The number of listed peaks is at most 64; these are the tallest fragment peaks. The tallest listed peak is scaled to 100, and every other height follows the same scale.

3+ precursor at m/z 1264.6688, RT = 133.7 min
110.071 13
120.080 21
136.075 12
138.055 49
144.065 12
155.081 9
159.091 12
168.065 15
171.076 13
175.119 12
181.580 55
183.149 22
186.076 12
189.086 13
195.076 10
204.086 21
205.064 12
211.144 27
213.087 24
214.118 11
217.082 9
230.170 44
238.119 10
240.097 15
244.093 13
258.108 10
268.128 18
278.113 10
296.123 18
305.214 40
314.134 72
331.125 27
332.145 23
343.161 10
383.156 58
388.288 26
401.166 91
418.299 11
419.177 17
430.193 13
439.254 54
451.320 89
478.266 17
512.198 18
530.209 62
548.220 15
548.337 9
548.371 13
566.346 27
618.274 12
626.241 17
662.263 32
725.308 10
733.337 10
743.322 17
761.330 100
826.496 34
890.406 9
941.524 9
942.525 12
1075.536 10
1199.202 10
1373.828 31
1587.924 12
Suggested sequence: (+42.01)-TSTSENVLFGM(+15.99)GNPLLDISAVVDK(+304.21)DFLDK(+304.21)
ID confidence: 0.90
Other candidates: nothing close
PTMs: acetylation on the N-terminus, oxidation on M11, a TMTpro tag on K24 and a TMTpro tag on K29; Formula: C156[13C]14H273N35[15N]4O55S; Calculated mass: 3790.9836 Da; Error: +0.3 ppm; Bond coverage: 12 of 28; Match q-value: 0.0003; Protein match: Isoform 2 of Adenosine kinase (Adk, P55264-2); Order taken from the database: S2-T3, L8-V21, V22-D23, F26-L27
Peak assignments: immonium F 120.080; b1 144.065; ST-H2O internal 171.076; PL-CO internal 183.149; ST internal 189.086; GM(+15.99) internal 205.064; PL internal 211.144; b2-H2O 213.087; NV internal 214.118; SE internal 217.082; EN internal 244.093; intact tag 305.214; b3-H2O 314.134; SEN internal 331.125; b3 332.145; ENV internal 343.161; b4-H2O 401.166; b4 419.177; SENV internal 430.193; PLLD internal 439.254; y1 451.320; b5-H2O 530.209; b5 548.220; y2-H2O 548.337; y2 566.346; b6 662.263; a7 733.337; b7-H2O 743.322; b7 761.330; y4 826.496; y5 941.524; y6 1373.828; y8 1587.924

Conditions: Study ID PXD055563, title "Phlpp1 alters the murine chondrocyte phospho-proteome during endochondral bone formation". The specimen is from Mus musculus. Experimental condition: material: chondrocytes; extract: total protein (unenriched); fraction: 06. Proteolysis was carried out with trypsin. Instrument = Orbitrap Fusion Lumos.